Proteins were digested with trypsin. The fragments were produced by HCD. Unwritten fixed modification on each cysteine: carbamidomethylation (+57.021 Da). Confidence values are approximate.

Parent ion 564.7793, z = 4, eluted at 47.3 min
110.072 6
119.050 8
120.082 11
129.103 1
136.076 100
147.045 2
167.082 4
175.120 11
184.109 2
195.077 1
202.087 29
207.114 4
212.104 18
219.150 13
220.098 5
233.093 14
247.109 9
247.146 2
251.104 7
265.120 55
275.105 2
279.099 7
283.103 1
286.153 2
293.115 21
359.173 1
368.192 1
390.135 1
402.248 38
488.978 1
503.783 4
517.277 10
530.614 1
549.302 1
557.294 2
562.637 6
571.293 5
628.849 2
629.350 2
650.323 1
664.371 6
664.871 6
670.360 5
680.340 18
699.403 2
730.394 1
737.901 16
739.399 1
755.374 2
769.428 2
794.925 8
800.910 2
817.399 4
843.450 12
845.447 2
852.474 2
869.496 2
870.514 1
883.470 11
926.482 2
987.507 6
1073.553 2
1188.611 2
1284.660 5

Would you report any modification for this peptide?
No modifications to list.

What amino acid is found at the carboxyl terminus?
R = arginine.

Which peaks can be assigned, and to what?
175.120 is y1+ +R; 402.248 is y3+ +VQ; 517.277 is y4+ +D; 680.340 is y5+ +Y; 817.399 is y6+ +H; 987.507 is y8+ +GL; 628.849 is y10++ +IR; 664.371 is y11++ +A; 737.901 is y12++ +F; 794.925 is y13++ +N; 843.450 is y14++ +P; 562.637 is y14+++; 293.115 is b2+ +YE; 286.153 is y2-NH3+; 275.105 is b2-H2O+; 265.120 is a2+; 184.109 is internal PN-CO; 212.104 is internal PN; 251.104 is internal YD-CO; 279.099 is internal YD; 359.173 is internal PNF; 699.403 is internal PNFAIR; 110.072 is imm(H); 120.082 is imm(F); 136.076 is imm(Y); 629.350 is y10++ iso1; 664.871 is y11++ iso1

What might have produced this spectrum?
1) YEYDPNFAIRGLHYDVQR (confidence 99%)